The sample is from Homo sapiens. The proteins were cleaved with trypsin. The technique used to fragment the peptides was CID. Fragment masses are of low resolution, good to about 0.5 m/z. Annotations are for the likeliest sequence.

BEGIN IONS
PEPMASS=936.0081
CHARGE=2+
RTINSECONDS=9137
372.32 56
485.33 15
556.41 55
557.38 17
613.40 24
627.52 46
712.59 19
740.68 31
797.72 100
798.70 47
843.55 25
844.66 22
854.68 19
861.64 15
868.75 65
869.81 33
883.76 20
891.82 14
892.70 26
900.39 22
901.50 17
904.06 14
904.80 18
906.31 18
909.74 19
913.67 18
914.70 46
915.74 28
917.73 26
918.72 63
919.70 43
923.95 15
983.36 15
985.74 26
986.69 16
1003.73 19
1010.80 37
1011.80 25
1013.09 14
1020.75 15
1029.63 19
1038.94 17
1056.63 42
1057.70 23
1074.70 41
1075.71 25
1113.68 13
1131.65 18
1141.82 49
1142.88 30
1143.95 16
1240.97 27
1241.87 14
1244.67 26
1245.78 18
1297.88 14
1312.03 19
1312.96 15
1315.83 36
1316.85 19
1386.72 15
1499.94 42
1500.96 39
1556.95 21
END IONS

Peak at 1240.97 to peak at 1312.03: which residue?
Peak-to-peak difference 71.06; matches alanine (A), residue mass 71.04.

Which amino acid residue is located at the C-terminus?
K = lysine.

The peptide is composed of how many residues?
Residues: 22.

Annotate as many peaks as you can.
  372.32 y(4)
  485.33 y(5) +I
  556.41 y(6) +A
  627.52 y(7) +A
  740.68 y(8) +I
  797.72 y(9) +G
  868.75 y(10) +A
  1010.80 y(12) +AA
  1141.82 y(13) +M
  1240.97 y(14) +V
  1312.03 y(15) +A
  861.64 b(10)
  1003.73 b(12) +AA
  1074.70 b(13) +A
  1131.65 b(14) +G
  1244.67 b(15) +I
  1315.83 b(16) +A
  1386.72 b(17) +A
  1499.94 b(18) +I
  1556.95 b(19) +G
  613.40 b(8)-H2O
  712.59 b(9)-H2O
  843.55 b(10)-H2O
  914.70 b(11)-H2O
  985.74 b(12)-H2O
  1056.63 b(13)-H2O
  1113.68 b(14)-H2O
  1297.88 b(16)-H2O
  557.38 y(6) 13C
  798.70 y(9) 13C
  869.81 y(10) 13C
  915.74 b(11)-H2O 13C
  986.69 b(12)-H2O 13C
  1011.80 y(12) 13C
  1057.70 b(13)-H2O 13C
  1075.71 b(13) 13C
  1142.88 y(13) 13C
  1241.87 y(14) 13C
  1245.78 b(15) 13C
  1312.96 y(15) 13C
  1316.85 b(16) 13C
  1500.96 b(18) 13C

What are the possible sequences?
GTGATTAAVMAAAGIAAIGPAK
Estimated probability: 0.99

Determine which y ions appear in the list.
y4, y5, y6, y7, y8, y9, y10, y12, y13, y14 and y15.

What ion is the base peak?
The ion y(9) accounts for m/z 797.72: the last 9 residues (GIAAIGPAK), charge 1+.

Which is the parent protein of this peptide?
Microtubule-associated protein 1B (MAP1B, P46821), residues 800 to 821.